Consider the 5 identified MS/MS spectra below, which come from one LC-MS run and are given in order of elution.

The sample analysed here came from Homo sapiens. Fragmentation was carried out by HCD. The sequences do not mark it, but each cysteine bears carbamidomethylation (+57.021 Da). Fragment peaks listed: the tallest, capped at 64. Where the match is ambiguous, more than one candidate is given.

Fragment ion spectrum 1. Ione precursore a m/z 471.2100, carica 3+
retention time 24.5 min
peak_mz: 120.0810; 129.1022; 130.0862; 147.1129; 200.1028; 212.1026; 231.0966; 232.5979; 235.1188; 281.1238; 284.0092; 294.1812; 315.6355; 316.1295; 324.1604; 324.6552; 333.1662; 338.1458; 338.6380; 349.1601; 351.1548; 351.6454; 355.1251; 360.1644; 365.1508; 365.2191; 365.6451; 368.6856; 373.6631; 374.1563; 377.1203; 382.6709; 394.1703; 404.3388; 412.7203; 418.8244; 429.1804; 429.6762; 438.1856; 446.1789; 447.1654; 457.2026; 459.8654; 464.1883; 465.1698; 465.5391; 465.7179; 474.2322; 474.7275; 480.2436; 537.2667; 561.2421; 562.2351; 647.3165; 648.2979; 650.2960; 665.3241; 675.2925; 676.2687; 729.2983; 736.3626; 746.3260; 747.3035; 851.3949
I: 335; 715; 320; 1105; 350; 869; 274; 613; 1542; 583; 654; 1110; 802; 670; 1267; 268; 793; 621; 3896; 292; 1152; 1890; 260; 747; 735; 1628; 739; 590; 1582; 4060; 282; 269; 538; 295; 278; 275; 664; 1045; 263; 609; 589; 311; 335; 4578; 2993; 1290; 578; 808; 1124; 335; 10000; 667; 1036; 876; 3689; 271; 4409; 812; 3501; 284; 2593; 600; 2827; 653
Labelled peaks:
* 147.1129 = y1
* 294.1812 = y2
* 365.2191 = y3
* 480.2436 = y4
* 537.2667 = y5
* 665.3241 = y6
* 333.1662 = y6²⁺
* 736.3626 = y7
* 368.6856 = y7²⁺
* 851.3949 = y8
* 474.7275 = y9²⁺
* 235.1188 = b2
* 349.1601 = b3
* 464.1883 = b4
* 232.5979 = b4²⁺
* 561.2421 = b5
* 281.1238 = b5²⁺
* 676.2687 = b6
* 338.6380 = b6²⁺
* 747.3035 = b7
* 374.1563 = b7²⁺
* 438.1856 = b8²⁺
* 129.1022 = y1-H2O
* 130.0862 = y1-NH3
* 647.3165 = y6-H2O
* 648.2979 = y6-NH3
* 324.1604 = y6-H2O²⁺
* 324.6552 = y6-NH3²⁺
* 465.7179 = y9-H2O²⁺
* 446.1789 = b4-H2O
* 447.1654 = b4-NH3
* 729.2983 = b7-H2O
* 365.1508 = b7-H2O²⁺
* 365.6451 = b7-NH3²⁺
* 429.1804 = b8-H2O²⁺
* 429.6762 = b8-NH3²⁺
* 465.5391 = precursor-NH3³⁺
* 200.1028 = int. AQ
* 120.0810 = Imm-F
Best hit: PHNDPN[Deamidated]AQGDAFK
Conf.: 0.90
Other candidates: none
Formula: C60H86N18O22
Bond coverage: 11 of 12

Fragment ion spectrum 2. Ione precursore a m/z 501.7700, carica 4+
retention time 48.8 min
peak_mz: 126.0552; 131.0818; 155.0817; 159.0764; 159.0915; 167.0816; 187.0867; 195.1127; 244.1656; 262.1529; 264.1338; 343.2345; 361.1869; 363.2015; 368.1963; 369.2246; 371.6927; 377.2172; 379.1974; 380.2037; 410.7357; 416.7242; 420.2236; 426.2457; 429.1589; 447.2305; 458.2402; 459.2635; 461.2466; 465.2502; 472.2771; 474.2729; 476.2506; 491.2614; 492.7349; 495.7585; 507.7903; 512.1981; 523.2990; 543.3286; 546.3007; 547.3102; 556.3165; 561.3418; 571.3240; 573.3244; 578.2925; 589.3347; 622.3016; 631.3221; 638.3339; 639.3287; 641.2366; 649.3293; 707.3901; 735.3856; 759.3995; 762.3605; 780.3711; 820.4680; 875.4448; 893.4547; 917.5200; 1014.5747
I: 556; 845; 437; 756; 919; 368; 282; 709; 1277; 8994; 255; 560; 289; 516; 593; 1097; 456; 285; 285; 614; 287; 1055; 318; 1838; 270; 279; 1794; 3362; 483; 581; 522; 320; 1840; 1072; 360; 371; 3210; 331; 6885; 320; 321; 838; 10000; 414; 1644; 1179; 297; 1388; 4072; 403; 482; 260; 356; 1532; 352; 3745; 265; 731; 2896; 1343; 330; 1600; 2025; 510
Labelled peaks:
* 369.2246 = y3
* 426.2457 = y4
* 523.2990 = y5
* 262.1529 = y5²⁺
* 820.4680 = y8
* 410.7357 = y8²⁺
* 917.5200 = y9
* 459.2635 = y9²⁺
* 1014.5747 = y10
* 507.7903 = y10²⁺
* 556.3165 = y11²⁺
* 159.0764 = b2
* 578.2925 = b7
* 649.3293 = b8
* 780.3711 = b9
* 893.4547 = b10
* 547.3102 = y11-H2O²⁺
* 631.3221 = b8-H2O
* 762.3605 = b9-H2O
* 875.4448 = b10-H2O
* 131.0818 = a2
* 155.0817 = int. PG
* 195.1127 = int. PP
* 363.2015 = int. APPP
* 379.1974 = int. PPPS
* 420.2236 = int. PPPAG
* 476.2506 = int. PPPPS
* 491.2614 = int. PPPAGA
* 589.3347 = int. PPPPSL
Best hit: SAPPPAGAMIPPPPSLPGPPR
Conf.: 0.90
Other candidates: none
Formula: C92H146N24O24S
Bond coverage: 11 of 20

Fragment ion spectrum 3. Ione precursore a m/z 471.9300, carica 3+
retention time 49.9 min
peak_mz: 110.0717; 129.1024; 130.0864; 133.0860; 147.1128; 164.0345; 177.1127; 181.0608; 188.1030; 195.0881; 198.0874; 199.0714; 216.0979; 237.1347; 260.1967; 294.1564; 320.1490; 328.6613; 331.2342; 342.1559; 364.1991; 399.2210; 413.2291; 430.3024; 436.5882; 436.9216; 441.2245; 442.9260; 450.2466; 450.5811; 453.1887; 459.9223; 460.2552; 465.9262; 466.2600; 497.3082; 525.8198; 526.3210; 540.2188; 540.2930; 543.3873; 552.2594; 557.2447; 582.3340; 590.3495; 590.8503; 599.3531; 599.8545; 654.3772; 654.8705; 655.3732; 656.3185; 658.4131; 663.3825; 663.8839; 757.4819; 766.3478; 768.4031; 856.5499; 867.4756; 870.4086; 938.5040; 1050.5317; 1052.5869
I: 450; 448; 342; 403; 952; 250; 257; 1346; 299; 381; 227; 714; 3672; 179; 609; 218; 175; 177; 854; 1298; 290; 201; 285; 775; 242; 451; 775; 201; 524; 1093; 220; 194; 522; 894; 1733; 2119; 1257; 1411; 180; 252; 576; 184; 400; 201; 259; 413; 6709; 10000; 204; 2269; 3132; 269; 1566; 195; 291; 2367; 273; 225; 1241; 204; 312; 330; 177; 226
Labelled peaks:
* 147.1128 = y1
* 260.1967 = y2
* 331.2342 = y3
* 430.3024 = y4
* 543.3873 = y5
* 658.4131 = y6
* 757.4819 = y7
* 856.5499 = y8
* 497.3082 = y9²⁺
* 525.8198 = y10²⁺
* 599.3531 = y11²⁺
* 663.3825 = y12²⁺
* 216.0979 = b2
* 557.2447 = b5
* 656.3185 = b6
* 328.6613 = b6²⁺
* 870.4086 = b8
* 129.1024 = y1-H2O
* 130.0864 = y1-NH3
* 590.3495 = y11-H2O²⁺
* 654.3772 = y12-H2O²⁺
* 654.8705 = y12-NH3²⁺
* 198.0874 = b2-H2O
* 199.0714 = b2-NH3
* 540.2188 = b5-NH3
* 320.1490 = b6-NH3²⁺
* 188.1030 = a2
* 465.9262 = precursor-NH3³⁺
* 195.0881 = int. GH
* 237.1347 = int. HV
* 294.1564 = int. GHV
* 342.1559 = int. FGH
* 399.2210 = int. DIVA
* 441.2245 = int. FGHV
* 110.0717 = Imm-H
* 466.2600 = precursor-NH3³⁺ M+1
* 526.3210 = y10²⁺ M+1
* 590.8503 = y11-H2O²⁺ M+1
* 599.8545 = y11²⁺ M+1
* 655.3732 = y12-NH3²⁺ M+1
* 663.8839 = y12²⁺ M+1
Best hit: SQFGHVVDIVALK selected as M+1
Conf.: 0.90
Other candidates: none
Formula: C65H105N17O18
Bond coverage: 12 of 12

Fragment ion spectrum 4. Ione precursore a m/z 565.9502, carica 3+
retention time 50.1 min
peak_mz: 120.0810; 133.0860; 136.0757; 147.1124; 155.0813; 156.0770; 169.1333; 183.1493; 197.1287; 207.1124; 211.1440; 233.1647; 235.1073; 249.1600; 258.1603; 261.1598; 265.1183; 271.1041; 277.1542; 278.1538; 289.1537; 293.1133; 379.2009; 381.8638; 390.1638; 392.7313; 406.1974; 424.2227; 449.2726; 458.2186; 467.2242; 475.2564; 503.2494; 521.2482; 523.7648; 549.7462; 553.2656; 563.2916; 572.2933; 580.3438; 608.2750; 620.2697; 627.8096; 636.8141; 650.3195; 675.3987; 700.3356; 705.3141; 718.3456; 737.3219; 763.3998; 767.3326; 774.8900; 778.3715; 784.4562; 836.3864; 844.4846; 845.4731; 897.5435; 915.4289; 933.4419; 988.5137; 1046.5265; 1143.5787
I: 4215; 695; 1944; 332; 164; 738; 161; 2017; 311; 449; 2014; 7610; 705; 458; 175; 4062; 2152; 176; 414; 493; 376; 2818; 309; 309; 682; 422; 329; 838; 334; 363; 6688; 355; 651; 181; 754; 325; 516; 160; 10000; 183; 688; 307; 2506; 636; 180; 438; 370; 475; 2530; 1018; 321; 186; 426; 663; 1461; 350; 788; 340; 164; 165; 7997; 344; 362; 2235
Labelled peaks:
* 156.0770 = y1
* 271.1041 = y2
* 521.2482 = y4
* 608.2750 = y5
* 737.3219 = y6
* 836.3864 = y7
* 933.4419 = y8
* 467.2242 = y8²⁺
* 1046.5265 = y9
* 523.7648 = y9²⁺
* 1143.5787 = y10
* 572.2933 = y10²⁺
* 636.8141 = y11²⁺
* 718.3456 = y12²⁺
* 774.8900 = y13²⁺
* 261.1598 = b2
* 424.2227 = b3
* 553.2656 = b4
* 650.3195 = b5
* 763.3998 = b6
* 915.4289 = y8-H2O
* 458.2186 = y8-H2O²⁺
* 563.2916 = y10-H2O²⁺
* 627.8096 = y11-H2O²⁺
* 233.1647 = a2
* 169.1333 = int. PV-CO
* 183.1493 = int. PL-CO
* 197.1287 = int. PV
* 211.1440 = int. PL
* 249.1600 = int. LY-CO
* 265.1183 = int. YE-CO
* 277.1542 = int. LY
* 293.1133 = int. YE
* 390.1638 = int. YEP
* 406.1974 = int. LYE
* 503.2494 = int. LYEP
* 120.0810 = Imm-F
* 136.0757 = Imm-Y
Best hit: FLYEPLPVESHLDH
Conf.: 0.99
Other candidates: none
Formula: C80H114N18O23
Bond coverage: 12 of 13

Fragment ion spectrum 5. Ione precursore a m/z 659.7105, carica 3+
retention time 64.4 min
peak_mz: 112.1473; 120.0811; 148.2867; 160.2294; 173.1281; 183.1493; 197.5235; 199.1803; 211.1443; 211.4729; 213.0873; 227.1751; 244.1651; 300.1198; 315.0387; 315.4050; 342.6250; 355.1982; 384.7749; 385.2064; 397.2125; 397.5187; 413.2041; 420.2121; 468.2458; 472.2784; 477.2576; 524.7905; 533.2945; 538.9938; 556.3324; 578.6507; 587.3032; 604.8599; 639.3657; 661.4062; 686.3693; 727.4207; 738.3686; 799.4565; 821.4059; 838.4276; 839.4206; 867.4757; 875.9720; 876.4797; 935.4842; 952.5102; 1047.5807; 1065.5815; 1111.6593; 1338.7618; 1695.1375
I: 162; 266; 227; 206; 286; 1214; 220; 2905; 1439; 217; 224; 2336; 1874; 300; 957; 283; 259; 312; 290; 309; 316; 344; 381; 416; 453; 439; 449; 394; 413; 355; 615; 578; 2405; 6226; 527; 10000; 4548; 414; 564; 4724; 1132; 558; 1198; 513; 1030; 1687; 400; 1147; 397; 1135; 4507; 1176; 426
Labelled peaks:
* 244.1651 = y2
* 472.2784 = y4
* 587.3032 = y5
* 686.3693 = y6
* 799.4565 = y7
* 1338.7618 = y12
* 875.9720 = y16²⁺
* 227.1751 = b2
* 639.3657 = b6
* 1065.5815 = b10
* 355.1982 = y3-H2O
* 867.4757 = y16-NH3²⁺
* 1047.5807 = b10-H2O
* 199.1803 = a2
* 300.1198 = int. PDS
* 413.2041 = int. LPDS
* 876.4797 = y16²⁺ M+1
Best hit: ILPDSLPLDTLLVDVEPK
Conf.: 0.90
Other candidates: none
Formula: C91H153N19O29
Bond coverage: 8 of 17